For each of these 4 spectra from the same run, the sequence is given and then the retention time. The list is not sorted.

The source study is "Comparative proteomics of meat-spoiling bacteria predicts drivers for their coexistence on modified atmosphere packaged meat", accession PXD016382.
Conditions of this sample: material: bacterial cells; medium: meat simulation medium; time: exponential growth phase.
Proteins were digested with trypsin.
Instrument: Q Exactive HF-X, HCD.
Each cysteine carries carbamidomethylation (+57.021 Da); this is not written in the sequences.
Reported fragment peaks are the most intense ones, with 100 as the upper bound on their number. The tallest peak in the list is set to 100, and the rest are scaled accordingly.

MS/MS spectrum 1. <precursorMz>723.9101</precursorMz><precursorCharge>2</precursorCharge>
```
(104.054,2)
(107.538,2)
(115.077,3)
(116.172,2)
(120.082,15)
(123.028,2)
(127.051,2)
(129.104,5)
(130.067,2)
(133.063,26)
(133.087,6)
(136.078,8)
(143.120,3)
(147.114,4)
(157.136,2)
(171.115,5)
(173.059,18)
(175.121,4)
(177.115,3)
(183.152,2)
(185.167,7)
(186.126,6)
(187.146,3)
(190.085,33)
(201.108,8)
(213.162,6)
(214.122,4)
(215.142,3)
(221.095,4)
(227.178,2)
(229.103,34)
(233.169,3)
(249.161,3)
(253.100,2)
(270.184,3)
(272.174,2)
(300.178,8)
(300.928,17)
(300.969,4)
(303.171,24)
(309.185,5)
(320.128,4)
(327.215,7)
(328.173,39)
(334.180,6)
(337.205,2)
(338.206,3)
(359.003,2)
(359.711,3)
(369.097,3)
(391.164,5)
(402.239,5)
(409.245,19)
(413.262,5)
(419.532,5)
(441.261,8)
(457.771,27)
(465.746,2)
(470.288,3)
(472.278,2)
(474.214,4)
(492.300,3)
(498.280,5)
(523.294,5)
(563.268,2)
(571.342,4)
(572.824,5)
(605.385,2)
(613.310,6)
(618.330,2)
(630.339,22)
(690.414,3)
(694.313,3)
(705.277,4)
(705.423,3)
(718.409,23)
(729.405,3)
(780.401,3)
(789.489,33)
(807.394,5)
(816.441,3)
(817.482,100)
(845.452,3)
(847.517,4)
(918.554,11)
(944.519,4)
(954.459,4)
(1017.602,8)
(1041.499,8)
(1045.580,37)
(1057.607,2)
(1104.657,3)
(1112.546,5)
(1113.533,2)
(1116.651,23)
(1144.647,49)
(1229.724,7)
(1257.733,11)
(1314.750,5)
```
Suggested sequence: RVAPFFVPMVIGN (0.99)
Peak identities:
104.054 imm(M)
120.082 imm(F)
133.063 y1+
143.120 int. VA-CO
171.115 int. VA
173.059 y2-NH3+
185.167 int. VI-CO
190.085 y2+
201.108 int. PM-CO
213.162 int. VI
229.103 int. PM
270.184 int. VIG
303.171 y3+
327.215 b3+
328.173 int. VPM
359.711 b6++
402.239 y4+
409.245 b7++
441.261 int. PMVI
457.771 b8++
498.280 int. PMVIG
523.294 b9++
571.342 b5+
572.824 b10++
613.310 y6-NH3+
630.339 y6+
690.414 a6+
718.409 b6+
729.405 y7+
789.489 a7+
817.482 b7+
1045.580 b9+
1116.651 a10+
1144.647 b10+
1257.733 b11+
1314.750 b12+
Recorded at 62.8 min

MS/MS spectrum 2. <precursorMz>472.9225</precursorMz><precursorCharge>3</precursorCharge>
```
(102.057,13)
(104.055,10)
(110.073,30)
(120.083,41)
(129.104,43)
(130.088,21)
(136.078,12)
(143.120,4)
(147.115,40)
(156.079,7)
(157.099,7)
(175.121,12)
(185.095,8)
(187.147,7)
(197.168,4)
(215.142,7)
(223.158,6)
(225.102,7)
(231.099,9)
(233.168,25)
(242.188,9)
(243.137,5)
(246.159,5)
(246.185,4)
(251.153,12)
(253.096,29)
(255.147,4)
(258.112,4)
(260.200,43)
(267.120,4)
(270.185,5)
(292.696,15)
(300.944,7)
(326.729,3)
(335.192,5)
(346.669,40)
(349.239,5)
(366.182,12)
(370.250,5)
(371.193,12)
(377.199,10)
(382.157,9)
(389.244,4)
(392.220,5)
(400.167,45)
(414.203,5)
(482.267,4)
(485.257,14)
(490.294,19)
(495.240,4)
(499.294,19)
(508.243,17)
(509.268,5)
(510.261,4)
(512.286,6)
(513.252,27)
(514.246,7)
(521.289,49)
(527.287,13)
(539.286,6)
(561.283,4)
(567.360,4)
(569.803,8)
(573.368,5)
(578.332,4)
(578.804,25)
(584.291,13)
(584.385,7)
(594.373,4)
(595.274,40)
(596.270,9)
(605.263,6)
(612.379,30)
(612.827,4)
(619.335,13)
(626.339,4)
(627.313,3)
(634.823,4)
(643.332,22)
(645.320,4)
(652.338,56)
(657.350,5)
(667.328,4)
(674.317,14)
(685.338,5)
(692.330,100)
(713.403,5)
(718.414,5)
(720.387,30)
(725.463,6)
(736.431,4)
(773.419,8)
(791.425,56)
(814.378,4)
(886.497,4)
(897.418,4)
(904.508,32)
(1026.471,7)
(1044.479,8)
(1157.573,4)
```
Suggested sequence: IFDHLATETELK (0.99)
Peak identities:
102.057 imm(E)
110.073 imm(H)
120.083 imm(F)
129.104 y1-H2O+
130.088 y1-NH3+
147.115 y1+
215.142 int. EL-CO
223.158 int. HL-CO
225.102 int. DH-CO
231.099 int. TE
233.168 a2+
242.188 y2-H2O+
243.137 int. EL
251.153 int. HL
253.096 int. DH
260.200 y2+
366.182 int. DHL
389.244 y3+
400.167 int. FDH
485.257 a4+
490.294 y4+
495.240 b4-H2O+
512.286 y9-H2O++
513.252 b4+
521.289 y9++
569.803 y10-H2O++
578.804 y10++
619.335 y5+
626.339 b5+
643.332 y11-H2O++
652.338 y11++
720.387 y6+
773.419 y7-H2O+
791.425 y7+
886.497 y8-H2O+
904.508 y8+
Recorded at 44.6 min

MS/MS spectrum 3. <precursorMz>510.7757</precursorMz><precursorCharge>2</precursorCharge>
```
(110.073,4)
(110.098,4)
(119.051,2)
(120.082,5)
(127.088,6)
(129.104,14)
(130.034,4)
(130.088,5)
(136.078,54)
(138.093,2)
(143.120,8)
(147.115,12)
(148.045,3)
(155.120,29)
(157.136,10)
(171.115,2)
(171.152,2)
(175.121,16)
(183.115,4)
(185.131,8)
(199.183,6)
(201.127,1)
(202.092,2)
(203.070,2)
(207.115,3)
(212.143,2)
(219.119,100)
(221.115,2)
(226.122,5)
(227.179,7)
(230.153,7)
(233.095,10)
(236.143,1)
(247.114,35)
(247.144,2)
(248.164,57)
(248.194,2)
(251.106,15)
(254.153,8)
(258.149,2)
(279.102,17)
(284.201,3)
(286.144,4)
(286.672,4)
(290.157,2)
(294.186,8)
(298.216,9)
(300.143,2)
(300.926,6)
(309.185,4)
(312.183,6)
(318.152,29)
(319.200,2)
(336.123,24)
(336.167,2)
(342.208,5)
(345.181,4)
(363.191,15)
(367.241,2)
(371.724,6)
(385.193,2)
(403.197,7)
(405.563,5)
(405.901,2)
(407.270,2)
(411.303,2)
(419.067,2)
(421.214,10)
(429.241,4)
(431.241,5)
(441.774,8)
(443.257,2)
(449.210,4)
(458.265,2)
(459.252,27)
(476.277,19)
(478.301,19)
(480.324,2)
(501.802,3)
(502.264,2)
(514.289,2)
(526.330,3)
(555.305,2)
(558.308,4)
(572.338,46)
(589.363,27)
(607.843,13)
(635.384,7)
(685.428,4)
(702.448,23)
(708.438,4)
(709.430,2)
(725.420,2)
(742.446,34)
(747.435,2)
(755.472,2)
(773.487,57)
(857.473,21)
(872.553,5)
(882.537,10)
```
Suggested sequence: YDGIIFHR (0.85) / YDGLLFHR (0.05) / YDGLIFHR (0.05)
Mass alone cannot separate the I and L versions.
Peak identities (best match):
110.073 imm(H)
120.082 imm(F)
136.078 imm(Y)
175.121 y1+
251.106 a2+
279.102 b2+
284.201 int. GII
286.144 int. DGI
286.672 y4++
312.183 y2+
336.123 b3+
371.724 y6++
421.214 a4+
429.241 y7++
449.210 b4+
459.252 y3+
502.264 parent-NH3++
555.305 y4-NH3+
572.338 y4+
685.428 y5+
725.420 y6-NH3+
742.446 y6+
857.473 y7+
Recorded at 46.8 min

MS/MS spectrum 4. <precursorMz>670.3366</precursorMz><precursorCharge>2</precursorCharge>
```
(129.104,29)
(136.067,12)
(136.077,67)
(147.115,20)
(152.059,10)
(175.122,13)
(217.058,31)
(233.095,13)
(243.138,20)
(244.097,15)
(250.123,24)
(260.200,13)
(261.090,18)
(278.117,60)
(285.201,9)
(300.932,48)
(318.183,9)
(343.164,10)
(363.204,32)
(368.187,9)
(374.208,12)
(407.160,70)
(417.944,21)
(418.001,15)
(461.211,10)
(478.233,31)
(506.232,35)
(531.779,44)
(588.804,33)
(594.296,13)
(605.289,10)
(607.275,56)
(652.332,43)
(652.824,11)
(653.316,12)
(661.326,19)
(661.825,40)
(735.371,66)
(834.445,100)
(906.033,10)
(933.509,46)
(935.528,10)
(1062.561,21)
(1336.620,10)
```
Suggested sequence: YNEVVKEDSTR (0.99)
Peak identities:
136.077 imm(Y)
175.122 y1+
244.097 int. NE
250.123 a2+
261.090 b2-NH3+
278.117 b2+
343.164 int. NEV
363.204 y3+
368.187 y6++
407.160 b3+
461.211 y4-NH3+
478.233 y4+
506.232 b4+
531.779 y9++
588.804 y10++
607.275 y5+
661.326 parent-H2O++
661.825 parent-NH3++
735.371 y6+
834.445 y7+
933.509 y8+
1062.561 y9+
Recorded at 26.1 min